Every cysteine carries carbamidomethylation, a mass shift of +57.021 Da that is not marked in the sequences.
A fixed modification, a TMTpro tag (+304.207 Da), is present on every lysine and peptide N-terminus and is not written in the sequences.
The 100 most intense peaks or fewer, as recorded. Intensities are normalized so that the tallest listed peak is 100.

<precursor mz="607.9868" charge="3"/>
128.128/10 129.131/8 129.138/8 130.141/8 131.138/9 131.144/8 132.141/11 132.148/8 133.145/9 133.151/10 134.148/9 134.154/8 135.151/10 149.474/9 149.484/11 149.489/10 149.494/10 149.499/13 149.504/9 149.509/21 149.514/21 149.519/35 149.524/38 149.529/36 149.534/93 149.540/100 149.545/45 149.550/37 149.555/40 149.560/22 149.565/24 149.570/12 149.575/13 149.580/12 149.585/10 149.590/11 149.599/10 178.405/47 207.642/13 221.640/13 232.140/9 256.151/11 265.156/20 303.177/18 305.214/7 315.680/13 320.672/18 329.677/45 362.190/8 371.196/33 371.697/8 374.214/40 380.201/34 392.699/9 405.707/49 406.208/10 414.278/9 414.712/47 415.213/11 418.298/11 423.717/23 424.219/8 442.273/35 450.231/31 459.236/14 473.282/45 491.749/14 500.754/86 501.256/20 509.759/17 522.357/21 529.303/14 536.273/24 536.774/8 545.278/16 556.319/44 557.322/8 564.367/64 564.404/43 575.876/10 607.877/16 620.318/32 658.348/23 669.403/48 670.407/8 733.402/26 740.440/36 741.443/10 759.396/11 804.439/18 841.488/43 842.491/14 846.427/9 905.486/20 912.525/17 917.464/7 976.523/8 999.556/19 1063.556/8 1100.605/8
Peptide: HSETSATALM(ox)VAAGR, 0.99
Elemental formula: C69[13C]7H129N21[15N]2O26S
Error: +0.6 ppm
Protein's organism: Homo sapiens
Measured neutral mass: 1820.939 Da
Order not fixed by the main ion series: G14-R15
What each peak is: y2 (232.140) | y3 (303.177) | y4 (374.214) | y5 (473.282) | y6 (620.318) | y7 (733.402) | y8 (804.439) | y9 (905.486) | y10 (976.523) | y11 (1063.556) | b1 (442.273) | b1(2+) (221.640) | b2 (529.303) | b2(2+) (265.156) | b3 (658.348) | b3(2+) (329.677) | b4 (759.396) | b4(2+) (380.201) | b5 (846.427) | b5(2+) (423.717) | b6 (917.464) | b6(2+) (459.236) | b7(2+) (509.759) | b8(2+) (545.278) | y6-CH4SO (556.319) | y7-CH4SO (669.403) | y8-CH4SO (740.440) | y9-CH4SO (841.488) | y10-CH4SO (912.525) | y11-CH4SO (999.556) | y12-CH4SO (1100.605) | b2-H2O(2+) (256.151) | b3-H2O(2+) (320.672) | b4-H2O(2+) (371.196) | b5-H2O(2+) (414.712) | b6-H2O(2+) (450.231) | b7-H2O(2+) (500.754) | b8-H2O(2+) (536.273) | a1 (414.278) | whole tag (305.214) | tag reporter (128.128) | tag reporter (129.131) | tag reporter (129.138) | tag reporter (130.141) | tag reporter (131.138) | tag reporter (131.144) | tag reporter (132.141) | tag reporter (132.148) | tag reporter (133.145) | tag reporter (133.151) | tag reporter (134.148) | tag reporter (134.154) | tag reporter (135.151) | b4-H2O(2+)+i (371.697) | b5-H2O(2+)+i (415.213) | b5(2+)+i (424.219) | b7-H2O(2+)+i (501.256) | b8-H2O(2+)+i (536.774) | y6-CH4SO+i (557.322) | y7-CH4SO+i (670.407) | y8-CH4SO+i (741.443) | y9-CH4SO+i (842.491)

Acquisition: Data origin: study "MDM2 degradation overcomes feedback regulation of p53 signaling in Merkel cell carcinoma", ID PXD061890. Organism of origin: Homo sapiens. enzyme=trypsin. Instrument = Orbitrap Fusion Lumos; fragmentation = HCD.